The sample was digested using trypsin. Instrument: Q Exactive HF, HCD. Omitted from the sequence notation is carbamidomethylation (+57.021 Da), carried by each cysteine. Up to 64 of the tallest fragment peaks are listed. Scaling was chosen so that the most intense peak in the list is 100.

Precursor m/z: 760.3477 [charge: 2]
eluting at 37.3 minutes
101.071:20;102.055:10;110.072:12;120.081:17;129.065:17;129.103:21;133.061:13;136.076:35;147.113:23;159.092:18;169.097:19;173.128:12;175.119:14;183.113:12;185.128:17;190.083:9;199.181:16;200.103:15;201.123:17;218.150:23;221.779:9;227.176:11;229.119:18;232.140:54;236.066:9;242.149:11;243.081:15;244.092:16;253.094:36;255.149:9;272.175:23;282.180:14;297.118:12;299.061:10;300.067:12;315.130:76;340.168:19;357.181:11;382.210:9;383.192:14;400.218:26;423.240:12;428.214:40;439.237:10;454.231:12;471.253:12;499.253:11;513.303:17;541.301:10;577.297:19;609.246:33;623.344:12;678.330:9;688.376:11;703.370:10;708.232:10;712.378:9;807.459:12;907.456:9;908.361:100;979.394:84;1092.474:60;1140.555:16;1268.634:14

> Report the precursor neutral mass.
The m/z less the proton mass (1.00728), all multiplied by 2, is 1518.681 Da.

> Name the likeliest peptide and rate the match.
AGADIIAPSDMMDGR (99%)

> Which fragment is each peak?
- y1, 175.12
- y2, 232.14
- y5, 609.25
- y8, 908.36
- y9, 979.39
- y10, 1092.47
- b2, 129.07
- b3, 200.10
- b4, 315.13
- b5, 428.21
- b6, 541.30
- b4-H2O, 297.12
- a2, 101.07
- a5, 400.22
- a6, 513.30
- AP internal, 169.10
- IA internal, 185.13
- II-CO internal, 199.18
- DI-CO internal, 201.12
- II internal, 227.18
- DI internal, 229.12
- GAD internal, 244.09
- IAP internal, 282.18

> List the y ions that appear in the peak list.
y1, y2, y5, y8, y9 and y10.

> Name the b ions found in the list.
b2, b3, b4, b5 and b6.

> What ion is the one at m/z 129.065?
The peak at m/z 129.065 is assigned to b2, which represents the first 2 residues (AG), charge 1+.